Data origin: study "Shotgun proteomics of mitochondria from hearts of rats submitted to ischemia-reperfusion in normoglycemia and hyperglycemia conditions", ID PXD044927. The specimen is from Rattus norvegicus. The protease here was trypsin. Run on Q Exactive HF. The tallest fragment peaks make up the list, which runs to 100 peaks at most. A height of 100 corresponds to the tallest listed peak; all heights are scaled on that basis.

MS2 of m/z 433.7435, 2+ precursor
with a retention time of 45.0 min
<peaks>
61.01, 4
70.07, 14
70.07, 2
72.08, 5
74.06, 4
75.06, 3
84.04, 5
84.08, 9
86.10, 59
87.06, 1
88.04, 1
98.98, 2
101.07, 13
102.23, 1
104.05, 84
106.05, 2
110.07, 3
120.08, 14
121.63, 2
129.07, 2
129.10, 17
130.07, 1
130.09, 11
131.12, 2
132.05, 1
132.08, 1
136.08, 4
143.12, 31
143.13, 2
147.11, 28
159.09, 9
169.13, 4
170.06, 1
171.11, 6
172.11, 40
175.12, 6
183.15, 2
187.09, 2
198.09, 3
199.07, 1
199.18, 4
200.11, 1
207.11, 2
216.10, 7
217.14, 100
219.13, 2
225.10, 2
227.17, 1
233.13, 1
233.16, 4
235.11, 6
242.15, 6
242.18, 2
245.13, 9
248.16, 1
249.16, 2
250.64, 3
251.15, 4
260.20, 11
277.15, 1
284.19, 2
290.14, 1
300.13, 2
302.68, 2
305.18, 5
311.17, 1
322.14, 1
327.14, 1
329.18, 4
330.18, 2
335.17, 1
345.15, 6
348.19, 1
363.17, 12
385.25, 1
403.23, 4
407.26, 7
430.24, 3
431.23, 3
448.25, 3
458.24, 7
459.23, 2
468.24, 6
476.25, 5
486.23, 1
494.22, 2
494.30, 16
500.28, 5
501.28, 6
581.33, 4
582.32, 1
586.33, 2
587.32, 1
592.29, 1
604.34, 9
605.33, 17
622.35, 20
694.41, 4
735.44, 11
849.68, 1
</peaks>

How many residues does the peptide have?
7 residues.

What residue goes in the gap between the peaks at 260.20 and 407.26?
The interval measures 147.06 and matches phenylalanine (F), residue mass 147.07.

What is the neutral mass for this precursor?
865.472 Da, calculated as (m/z − 1.00728) × 2.

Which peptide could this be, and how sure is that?
MLQSFIK (99%)

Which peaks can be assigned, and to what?
217.14 (a2), 104.05 (imm. M), 86.10 (imm. L/I), 147.11 (y1), 622.35 (y5), 605.33 (y5-NH3), 129.10 (y1-H2O), 494.30 (y4), 120.08 (imm. F), 101.07 (imm. Q), 363.17 (QSF internal), 260.20 (y2), 130.09 (y1-NH3), 735.44 (y6), 245.13 (b2), 604.34 (y5-H2O), 84.08 (imm. K-NH3), 407.26 (y3), 216.10 (QS internal), 235.11 (SF internal), 345.15 (QSF-H2O internal), 242.15 (LQ internal), 476.25 (LQSF internal), 84.04 (imm. Q-NH3), 329.18 (LQS internal), 198.09 (QS-H2O internal), 302.68 (y5-H2O 2+), 242.18 (y2-H2O), 330.18 (SFI-H2O internal), 207.11 (SF-CO internal), 348.19 (SFI internal), 311.17 (LQS-H2O internal)

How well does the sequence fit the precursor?
The mass error is -0.8 ppm, as the calculated m/z is 433.7439.